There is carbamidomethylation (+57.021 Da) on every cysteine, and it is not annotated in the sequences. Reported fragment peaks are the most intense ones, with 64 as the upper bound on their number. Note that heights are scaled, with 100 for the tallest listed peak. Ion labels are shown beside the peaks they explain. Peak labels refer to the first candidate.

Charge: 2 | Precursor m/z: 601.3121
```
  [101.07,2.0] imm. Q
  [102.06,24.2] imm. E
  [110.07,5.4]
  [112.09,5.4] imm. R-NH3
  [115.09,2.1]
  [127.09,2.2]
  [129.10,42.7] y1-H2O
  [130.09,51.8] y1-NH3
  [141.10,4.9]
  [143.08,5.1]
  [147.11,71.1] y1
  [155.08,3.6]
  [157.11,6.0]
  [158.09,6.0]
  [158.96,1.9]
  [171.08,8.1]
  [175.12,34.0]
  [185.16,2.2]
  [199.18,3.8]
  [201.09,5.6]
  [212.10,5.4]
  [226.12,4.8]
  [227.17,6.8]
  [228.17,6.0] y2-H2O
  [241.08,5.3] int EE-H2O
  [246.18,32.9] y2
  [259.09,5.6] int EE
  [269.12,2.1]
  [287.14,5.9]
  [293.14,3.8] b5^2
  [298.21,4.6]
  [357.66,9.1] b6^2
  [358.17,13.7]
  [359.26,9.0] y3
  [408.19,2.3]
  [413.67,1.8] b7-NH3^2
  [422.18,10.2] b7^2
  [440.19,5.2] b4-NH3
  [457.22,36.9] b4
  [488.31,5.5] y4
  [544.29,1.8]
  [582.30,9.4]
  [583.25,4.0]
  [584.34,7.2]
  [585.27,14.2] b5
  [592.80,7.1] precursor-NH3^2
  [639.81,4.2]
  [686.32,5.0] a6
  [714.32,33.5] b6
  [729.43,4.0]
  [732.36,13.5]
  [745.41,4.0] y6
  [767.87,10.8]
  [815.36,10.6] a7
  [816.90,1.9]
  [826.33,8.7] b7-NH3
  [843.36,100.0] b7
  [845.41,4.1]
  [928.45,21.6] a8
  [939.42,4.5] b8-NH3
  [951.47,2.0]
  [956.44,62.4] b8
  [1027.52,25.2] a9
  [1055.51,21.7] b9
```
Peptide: RNADQEELVK (99%)
PTMs: none
Formula: C49H84N16O19
Calculated mass: 1200.6099 Da
Mass error: -0.2 ppm
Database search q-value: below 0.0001
Source protein: Collagen alpha-3(VI) chain (COL6A3, P12111)
Organism: Homo sapiens
Specificity: one end was not made by the enzyme
Order not shown by the fragments: R1-D4

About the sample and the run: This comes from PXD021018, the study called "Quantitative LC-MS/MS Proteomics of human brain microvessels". The sample under study is from Homo sapiens. Sample details: material: brain microvessels; extract: tryptic peptides (FASP). Proteins were digested with trypsin. Instrument used: Q Exactive HF. Fragmentation used: HCD.